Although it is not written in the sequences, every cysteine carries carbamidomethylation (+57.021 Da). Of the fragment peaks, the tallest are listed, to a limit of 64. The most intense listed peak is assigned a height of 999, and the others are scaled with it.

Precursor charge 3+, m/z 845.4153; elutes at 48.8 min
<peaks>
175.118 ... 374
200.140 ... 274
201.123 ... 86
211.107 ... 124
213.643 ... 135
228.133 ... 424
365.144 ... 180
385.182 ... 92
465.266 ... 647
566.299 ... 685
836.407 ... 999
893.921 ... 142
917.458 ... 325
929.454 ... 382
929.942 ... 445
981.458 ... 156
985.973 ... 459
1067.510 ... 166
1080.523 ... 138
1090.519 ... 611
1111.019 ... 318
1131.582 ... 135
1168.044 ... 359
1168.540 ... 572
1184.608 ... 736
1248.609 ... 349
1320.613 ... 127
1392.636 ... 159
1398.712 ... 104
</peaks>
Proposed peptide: AKNSYLADYVYDSDNQATLARR 0.90
Modified residues: none
Precursor error: +1.7 ppm
Share of listed intensity explained: 56%
From protein: Zinc protease (SAMN04488557_2613, A0A1I7NLN6)
Position in protein: 380-401
Order taken from the database: A1-K2, L6-A7, Y9-D12, S13-D14, N15-R21
Peak labels: 175.12 is y1, 200.14 is b2, 365.14 is int. NSY, 465.27 is y8++, 566.30 is y10++, 836.41 is y14++, 893.92 is y15++, 985.97 is y17++, 1067.51 is y18++, 1111.02 is y19++, 1131.58 is y10, 1168.04 is y20++, 1168.54 is y20++ 13C, 1392.64 is y12-NH3

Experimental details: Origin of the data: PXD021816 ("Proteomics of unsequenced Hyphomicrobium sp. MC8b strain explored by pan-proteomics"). The biological source of the sample is Hyphomicrobium sp. MC8b. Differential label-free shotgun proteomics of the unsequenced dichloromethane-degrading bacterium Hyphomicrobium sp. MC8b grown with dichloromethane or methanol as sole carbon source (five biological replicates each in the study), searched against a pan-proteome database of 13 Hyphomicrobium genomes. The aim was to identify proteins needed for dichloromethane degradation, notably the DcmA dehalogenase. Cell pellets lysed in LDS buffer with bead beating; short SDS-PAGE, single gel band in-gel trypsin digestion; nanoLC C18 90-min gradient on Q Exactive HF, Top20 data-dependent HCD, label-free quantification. Sample details: strain: MC8b; material: cells; medium: mineral minimal medium; time: exponential phase; genome: PRJEB40967. Peptides were produced with trypsin as the protease. Instrument of acquisition: Q Exactive HF.